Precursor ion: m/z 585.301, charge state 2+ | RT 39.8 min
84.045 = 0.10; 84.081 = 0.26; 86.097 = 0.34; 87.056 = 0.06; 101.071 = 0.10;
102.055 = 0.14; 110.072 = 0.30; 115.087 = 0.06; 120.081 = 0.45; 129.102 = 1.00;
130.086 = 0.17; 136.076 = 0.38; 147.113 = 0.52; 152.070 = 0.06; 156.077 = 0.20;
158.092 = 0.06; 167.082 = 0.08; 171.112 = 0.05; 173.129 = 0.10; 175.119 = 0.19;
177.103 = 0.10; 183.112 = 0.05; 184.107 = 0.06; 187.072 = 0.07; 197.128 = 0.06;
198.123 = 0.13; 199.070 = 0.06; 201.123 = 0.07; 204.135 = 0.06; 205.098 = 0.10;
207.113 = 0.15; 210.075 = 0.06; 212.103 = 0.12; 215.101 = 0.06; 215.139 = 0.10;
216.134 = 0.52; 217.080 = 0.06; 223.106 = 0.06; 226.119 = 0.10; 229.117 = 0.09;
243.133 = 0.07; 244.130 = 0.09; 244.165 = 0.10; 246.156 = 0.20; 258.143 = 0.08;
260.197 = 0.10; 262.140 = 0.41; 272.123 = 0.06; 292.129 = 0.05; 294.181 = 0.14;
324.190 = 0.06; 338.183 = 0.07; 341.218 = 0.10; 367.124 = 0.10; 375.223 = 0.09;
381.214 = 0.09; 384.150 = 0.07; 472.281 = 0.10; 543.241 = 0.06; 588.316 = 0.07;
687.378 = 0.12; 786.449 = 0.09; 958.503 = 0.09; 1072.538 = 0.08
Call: PNGDVVVQDAR - high, 90%
Mods: none
Molecular formula: C48H80N16O18
Intensity explained: 16%
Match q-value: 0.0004
From protein: protein-disulfide reductase (CELE_R05H5.3, Q21763)
Order not shown by the fragments: G3-D4, V7-D9
Annotation: 84.045: imm(Q-NH3) | 87.056: imm(N) | 101.071: imm(Q) | 158.092: y1-NH3 | 175.119: y1 | 184.107: a2 | 212.103: b2 | 246.156: y2 | 367.124: b4-NH3 | 384.150: b4 | 588.316: y5 | 687.378: y6 | 786.449: y7 | 958.503: y9 | 1072.538: y10

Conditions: Organisms in this study: Caenorhabditis elegans and Homo sapiens. The protease here was trypsin. Tandem mass spectra were obtained on Q Exactive HF by means of HCD fragmentation.